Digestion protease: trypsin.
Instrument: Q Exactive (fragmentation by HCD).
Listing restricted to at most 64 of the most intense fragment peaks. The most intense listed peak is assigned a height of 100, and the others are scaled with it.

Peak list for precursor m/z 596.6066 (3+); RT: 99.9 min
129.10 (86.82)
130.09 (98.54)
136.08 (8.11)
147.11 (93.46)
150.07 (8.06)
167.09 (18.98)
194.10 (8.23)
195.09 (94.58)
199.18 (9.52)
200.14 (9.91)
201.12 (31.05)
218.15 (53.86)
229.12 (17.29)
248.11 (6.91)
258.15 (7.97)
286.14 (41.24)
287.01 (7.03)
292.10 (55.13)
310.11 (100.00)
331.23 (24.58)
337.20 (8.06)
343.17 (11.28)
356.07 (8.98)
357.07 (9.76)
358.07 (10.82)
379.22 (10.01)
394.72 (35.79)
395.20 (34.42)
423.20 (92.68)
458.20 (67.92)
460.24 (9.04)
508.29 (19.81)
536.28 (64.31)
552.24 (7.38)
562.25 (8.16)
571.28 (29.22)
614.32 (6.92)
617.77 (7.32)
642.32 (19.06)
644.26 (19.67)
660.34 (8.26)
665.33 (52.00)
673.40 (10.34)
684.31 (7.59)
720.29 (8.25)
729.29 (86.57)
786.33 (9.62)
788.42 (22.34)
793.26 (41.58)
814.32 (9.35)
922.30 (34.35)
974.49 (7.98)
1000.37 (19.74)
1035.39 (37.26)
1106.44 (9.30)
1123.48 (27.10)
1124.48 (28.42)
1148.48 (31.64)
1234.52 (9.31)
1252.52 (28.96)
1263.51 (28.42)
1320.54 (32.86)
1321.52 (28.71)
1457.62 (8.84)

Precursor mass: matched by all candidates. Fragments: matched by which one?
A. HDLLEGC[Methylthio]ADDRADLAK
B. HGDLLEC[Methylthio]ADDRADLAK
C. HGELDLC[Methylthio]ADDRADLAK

B, that is, HGDLLEC[Methylthio]ADDRADLAK. For the b and y ions, the match counts are 14 for A, 19 for B and 16 for C.

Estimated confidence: 0.99
Peak assignments: 129.10 is y1-H2O, 130.09 is y1-NH3, 147.11 is y1, 167.09 is a2, 195.09 is b2, 200.14 is y2-H2O, 201.12 is y2-NH3, 218.15 is y2, 229.12 is internal-DL, 286.14 is internal-GDL, 292.10 is b3-H2O, 310.11 is b3, 331.23 is y3, 337.20 is y6++, 343.17 is internal-DRA, 394.72 is y7++, 395.20 is a4, 423.20 is b4, 458.20 is internal-ADDR, 508.29 is a5, 536.28 is b5, 562.25 is y10++, 617.77 is y11-H2O++, 665.33 is b6, 673.40 is y6, 720.29 is b13-H2O++, 729.29 is b13++, 788.42 is y7, 814.32 is b7, 974.49 is y9, 1000.37 is b9, 1123.48 is y10, 1124.48 is y10 isotope, 1234.52 is y11-H2O, 1252.52 is y11